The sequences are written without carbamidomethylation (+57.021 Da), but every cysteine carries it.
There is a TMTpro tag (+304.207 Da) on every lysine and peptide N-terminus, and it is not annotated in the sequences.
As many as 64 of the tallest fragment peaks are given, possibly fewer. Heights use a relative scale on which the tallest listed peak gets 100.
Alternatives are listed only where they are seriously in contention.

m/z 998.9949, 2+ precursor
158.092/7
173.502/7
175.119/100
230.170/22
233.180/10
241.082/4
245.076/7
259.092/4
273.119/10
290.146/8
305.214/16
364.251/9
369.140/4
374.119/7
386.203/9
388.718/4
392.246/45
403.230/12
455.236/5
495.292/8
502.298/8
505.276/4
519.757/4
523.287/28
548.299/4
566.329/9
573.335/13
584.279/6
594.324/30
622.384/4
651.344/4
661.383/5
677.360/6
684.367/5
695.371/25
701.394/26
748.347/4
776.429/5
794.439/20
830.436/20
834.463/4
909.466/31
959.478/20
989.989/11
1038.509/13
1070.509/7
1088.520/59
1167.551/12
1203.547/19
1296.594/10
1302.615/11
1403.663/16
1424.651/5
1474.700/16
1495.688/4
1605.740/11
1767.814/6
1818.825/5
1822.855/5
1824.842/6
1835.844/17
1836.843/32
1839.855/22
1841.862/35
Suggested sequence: SMATVDEEEQAVLDR, very high
Modifications: only the fixed ones | Elemental formula: C76[13C]7H138N20[15N]2O32S | Calculated mass: 1995.9744 Da | Precursor error: +0.4 ppm | Share of listed intensity explained: 77% | Cleavages seen: 14 of 14 | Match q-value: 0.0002 | Neutral mass: 1995.975 Da | Stretches of unproven order: none
Fragment annotation: 175.119 y(1), 290.146 y(2), 403.230 y(3), 502.298 y(4), 573.335 y(5), 701.394 y(6), 830.436 y(7), 959.478 y(8), 1088.520 y(9), 1203.547 y(10), 1302.615 y(11), 1403.663 y(12), 1474.700 y(13), 1605.740 y(14), 392.246 b(1), 523.287 b(2), 594.324 b(3), 695.371 b(4), 794.439 b(5), 909.466 b(6), 1038.509 b(7), 1167.551 b(8), 1296.594 b(9), 1424.651 b(10), 1495.688 b(11), 1822.855 b(14), 158.092 y(1)-NH3, 273.119 y(2)-NH3, 386.203 y(3)-NH3, 684.367 y(6)-NH3, 1070.509 y(9)-H2O, 505.276 b(2)-H2O, 677.360 b(4)-H2O, 776.429 b(5)-H2O, 364.251 a(1), 495.292 a(2), 566.329 a(3), 989.989 precursor-H2O 2+, 241.082 EE-H2O internal, 245.076 DE internal, 259.092 EE internal, 374.119 DEE internal, 305.214 cleaved tag

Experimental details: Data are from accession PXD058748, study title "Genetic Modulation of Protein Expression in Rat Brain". The sample derives from Rattus norvegicus. Experimental condition: material: whole brain. enzyme=trypsin. Instrument: Orbitrap Fusion, HCD.